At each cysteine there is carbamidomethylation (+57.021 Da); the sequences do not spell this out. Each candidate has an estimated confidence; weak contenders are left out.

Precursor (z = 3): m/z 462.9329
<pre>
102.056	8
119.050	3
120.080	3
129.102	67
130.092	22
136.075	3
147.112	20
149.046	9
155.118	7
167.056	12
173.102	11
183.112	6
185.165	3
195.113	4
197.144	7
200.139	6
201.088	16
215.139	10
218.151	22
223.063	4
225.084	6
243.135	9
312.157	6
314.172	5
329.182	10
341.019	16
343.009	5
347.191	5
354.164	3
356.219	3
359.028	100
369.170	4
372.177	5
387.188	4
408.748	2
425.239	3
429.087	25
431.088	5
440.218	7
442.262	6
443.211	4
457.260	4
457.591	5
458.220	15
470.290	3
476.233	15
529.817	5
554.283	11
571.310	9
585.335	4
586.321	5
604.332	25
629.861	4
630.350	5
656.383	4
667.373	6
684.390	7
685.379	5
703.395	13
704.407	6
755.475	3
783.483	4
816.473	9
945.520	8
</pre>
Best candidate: KAELELVKEEAK (very strong, 99%)
PTMs: none; Elemental formula: C61H107N15O21; Monoisotopic mass: 1385.7766 Da; Precursor error: +0.2 ppm; Intensity explained: 51%; Bond coverage: 10 of 11; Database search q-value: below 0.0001; Protein's organism: Streptococcus pneumoniae
Identified fragments: y1 = 147.112, y2 = 218.151, y3 = 347.191, y4 = 476.233, y5 = 604.332, y6 = 703.395, y7 = 816.473, y7 2+ = 408.748, y8 = 945.520, y9 2+ = 529.817, b2 = 200.139, b3 = 329.182, b4 = 442.262, b5 = 571.310, b6 = 684.390, b10 2+ = 585.335, y1-H2O = 129.102, y4-H2O = 458.220, y5-H2O = 586.321, y6-H2O = 685.379, b2-NH3 = 183.112, b3-NH3 = 312.157, b4-NH3 = 425.239, b5-NH3 = 554.283, b6-NH3 = 667.373, precursor-NH3 3+ = 457.260, internal AEL = 314.172, internal ELE-H2O = 354.164, internal LEL = 356.219, internal ELE = 372.177, internal KEE = 387.188, internal AELE = 443.211, E immonium = 102.056, precursor-NH3 3+ iso1 = 457.591

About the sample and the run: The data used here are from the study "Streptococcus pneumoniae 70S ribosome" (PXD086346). Organism of origin: Streptococcus pneumoniae TIGR4. Experimental condition: strain: TIGR4; material: purified 70S ribosome; genotype: wild type; extract: in-gel trypsin digest, three gel slices. The protein sample was treated with trypsin for digestion. Acquisition instrument: Q Exactive HF.